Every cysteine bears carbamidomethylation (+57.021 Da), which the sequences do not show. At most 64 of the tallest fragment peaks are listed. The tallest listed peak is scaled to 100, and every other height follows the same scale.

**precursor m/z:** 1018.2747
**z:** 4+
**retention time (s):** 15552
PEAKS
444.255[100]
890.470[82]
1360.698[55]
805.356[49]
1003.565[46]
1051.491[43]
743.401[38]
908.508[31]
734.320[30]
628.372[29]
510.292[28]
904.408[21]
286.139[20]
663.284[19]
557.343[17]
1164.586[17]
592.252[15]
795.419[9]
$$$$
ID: VLSTVQYLVLDEADEMLKLGFMDDLEVIFDAIPATR (confidence 0.60)
Ions assigned:
444.255 y4+
557.343 y5+
628.372 b6+
743.401 y7+
890.470 y8+
1003.565 b9+
Apparently also in the isolation window: GIDIPEALVPLAIDEFPVLFVAAACAEGR/3 at m/z 1018.54, with b3+ 286.139, y5+ 592.252, y6+ 663.284, y7+ 734.320, y8+ 805.356, b9+ 908.508, y10+ 1051.491, y11+ 1164.586, y13+ 1360.698

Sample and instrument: This one is from Pseudomonas putida KT2440. Conditions of this sample: strain: PaW85 (KT2440 isogenic); material: whole cells; genotype: rluA deletion; medium: M9 glucose + casamino acids; time: mid-log phase. The protease used was trypsin. Analysis was carried out on LTQ Orbitrap XL.